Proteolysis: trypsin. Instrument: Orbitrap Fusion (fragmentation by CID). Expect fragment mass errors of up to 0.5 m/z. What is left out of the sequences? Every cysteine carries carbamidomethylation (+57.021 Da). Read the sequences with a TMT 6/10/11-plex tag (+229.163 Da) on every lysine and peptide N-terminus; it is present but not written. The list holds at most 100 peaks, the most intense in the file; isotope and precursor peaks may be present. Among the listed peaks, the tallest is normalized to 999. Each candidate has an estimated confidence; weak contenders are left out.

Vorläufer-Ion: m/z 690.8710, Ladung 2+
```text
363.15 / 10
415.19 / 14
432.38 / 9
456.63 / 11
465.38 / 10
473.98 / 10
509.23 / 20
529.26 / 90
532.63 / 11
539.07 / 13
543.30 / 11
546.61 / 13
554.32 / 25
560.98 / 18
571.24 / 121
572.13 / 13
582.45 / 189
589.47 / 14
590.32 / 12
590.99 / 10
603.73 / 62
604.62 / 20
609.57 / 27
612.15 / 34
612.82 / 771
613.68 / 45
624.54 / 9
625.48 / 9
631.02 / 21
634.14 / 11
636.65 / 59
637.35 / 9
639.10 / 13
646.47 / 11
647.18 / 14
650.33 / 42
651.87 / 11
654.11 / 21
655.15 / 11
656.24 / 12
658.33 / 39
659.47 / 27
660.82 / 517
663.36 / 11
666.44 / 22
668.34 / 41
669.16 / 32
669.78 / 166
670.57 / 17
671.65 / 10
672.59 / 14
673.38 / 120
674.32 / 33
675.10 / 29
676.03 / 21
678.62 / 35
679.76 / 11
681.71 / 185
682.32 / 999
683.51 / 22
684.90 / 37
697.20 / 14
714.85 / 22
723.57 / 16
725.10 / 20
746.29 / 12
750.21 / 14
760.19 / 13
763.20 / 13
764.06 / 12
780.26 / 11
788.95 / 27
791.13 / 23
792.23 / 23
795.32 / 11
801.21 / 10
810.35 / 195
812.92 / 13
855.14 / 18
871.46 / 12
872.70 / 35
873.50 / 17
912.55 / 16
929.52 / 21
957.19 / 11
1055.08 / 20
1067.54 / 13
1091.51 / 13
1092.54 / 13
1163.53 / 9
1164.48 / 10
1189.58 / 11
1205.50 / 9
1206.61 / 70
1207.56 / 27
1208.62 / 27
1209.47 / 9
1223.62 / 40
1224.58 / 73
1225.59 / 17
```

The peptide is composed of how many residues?
Its length is 11 residues.

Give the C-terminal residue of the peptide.
That is arginine (R).

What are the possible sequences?
GQRPGFGYGGR
Confidence in the match: 99%

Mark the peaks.
682.32: p-H2O²⁺
810.35: y8
571.24: b3
1206.61: b10
650.33: b4-H2O
668.34: b4
1207.56: b10 13C
554.32: b3-NH3
929.52: b7
509.23: y5
572.13: b3 13C

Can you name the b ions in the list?
b3, b4, b7 and b10.

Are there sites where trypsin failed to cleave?
No missed cleavages.

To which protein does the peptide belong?
Myelin basic protein (MBP, P02686), residues 254 to 264.